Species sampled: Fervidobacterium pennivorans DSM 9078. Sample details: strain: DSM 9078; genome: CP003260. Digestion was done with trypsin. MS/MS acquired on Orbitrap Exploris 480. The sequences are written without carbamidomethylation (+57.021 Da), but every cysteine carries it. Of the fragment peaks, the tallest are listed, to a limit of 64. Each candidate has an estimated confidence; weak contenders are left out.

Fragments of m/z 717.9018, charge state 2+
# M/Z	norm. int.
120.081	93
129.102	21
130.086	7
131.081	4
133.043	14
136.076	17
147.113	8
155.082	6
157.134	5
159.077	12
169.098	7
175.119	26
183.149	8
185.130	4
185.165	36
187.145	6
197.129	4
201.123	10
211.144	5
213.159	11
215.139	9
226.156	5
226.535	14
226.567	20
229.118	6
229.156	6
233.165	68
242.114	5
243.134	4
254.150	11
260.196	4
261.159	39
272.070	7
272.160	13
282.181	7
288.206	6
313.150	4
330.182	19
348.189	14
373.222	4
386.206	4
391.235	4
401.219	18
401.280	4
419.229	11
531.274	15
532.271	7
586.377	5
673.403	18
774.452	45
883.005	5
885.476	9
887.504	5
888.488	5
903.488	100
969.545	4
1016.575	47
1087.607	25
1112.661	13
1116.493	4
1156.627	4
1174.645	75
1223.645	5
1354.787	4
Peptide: FLSAIETSNAIIR - secure, 99%
PTMs: none | Formula: C64H107N17O20 | Explained intensity: 70% | Backbone bonds with an ion: 10 of 12 | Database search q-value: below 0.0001 | Protein: Radical SAM-linked protein (Ferpe_0329, H9UAC7) | Residues: 13-25 | Taxon: Fervidobacterium pennivorans | Precursor neutral mass: 1433.789 Da | Order taken from the database: F1-L2, N9-A10
Fragment annotation:
120.081,imm. F
131.081,internal SA-CO
157.134,internal AI-CO
159.077,internal SA
175.119,y1
185.130,internal AI
201.123,internal LS
215.139,internal IE-CO
233.165,a2
243.134,internal IE
254.150,internal LSA-H2O
261.159,b2
272.160,internal LSA
288.206,y2
330.182,b3-H2O
348.189,b3
386.206,internal SNAI
391.235,a4
401.219,b4-H2O
401.280,y3
419.229,b4
586.377,y5
673.403,y6
774.452,y7
885.476,y8-H2O
903.488,y8
1016.575,y9
1087.607,y10
1156.627,y11-H2O
1174.645,y11